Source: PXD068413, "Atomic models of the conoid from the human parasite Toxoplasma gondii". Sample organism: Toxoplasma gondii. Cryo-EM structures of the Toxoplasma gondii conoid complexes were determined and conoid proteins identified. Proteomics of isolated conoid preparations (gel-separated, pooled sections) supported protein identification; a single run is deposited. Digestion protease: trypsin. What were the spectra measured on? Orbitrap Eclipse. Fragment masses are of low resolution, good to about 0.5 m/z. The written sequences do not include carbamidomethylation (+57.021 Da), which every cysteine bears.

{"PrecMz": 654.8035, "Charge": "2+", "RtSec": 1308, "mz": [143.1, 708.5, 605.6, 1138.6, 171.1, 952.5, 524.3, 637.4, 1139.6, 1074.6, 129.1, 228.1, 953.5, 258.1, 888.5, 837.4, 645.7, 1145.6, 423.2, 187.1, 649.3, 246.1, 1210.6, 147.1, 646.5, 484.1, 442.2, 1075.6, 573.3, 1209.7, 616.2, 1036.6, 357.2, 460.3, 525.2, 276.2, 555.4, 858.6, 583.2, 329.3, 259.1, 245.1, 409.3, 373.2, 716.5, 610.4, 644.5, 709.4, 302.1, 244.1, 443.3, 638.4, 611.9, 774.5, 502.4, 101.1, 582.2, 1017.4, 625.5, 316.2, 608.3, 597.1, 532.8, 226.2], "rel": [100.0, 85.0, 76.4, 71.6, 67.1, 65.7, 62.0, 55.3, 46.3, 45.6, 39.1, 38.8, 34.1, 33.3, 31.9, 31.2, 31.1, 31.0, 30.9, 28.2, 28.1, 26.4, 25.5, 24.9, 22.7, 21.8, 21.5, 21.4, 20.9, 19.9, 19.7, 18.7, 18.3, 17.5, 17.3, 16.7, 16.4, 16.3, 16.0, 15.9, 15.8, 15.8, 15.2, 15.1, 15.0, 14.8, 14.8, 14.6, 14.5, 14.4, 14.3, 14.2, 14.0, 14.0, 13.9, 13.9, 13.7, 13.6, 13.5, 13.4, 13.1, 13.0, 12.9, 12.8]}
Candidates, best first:
1. VAGEDEALTM(ox)EK (99%)
Formula: C53H89N13O23S
Mass error: +0.7 ppm
Share of listed intensity explained: 58%
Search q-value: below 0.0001
Observed mass: 1307.592 Da
Assignments: 143.1 a2, 708.5 y6, 605.6 y11++, 1138.6 y10, 171.1 b2, 952.5 y8, 524.3 y4, 637.4 y5, 1139.6 y10 isotope, 129.1 y1-H2O, 228.1 b3, 953.5 y8 isotope, 258.1 y2-H2O, 837.4 y7, 645.7 prec-H2O++, 423.2 y3, 147.1 y1, 1209.7 y11, 357.2 b4, 525.2 y4 isotope, 276.2 y2, 583.2 b6-H2O, 709.4 y6 isotope, 638.4 y5 isotope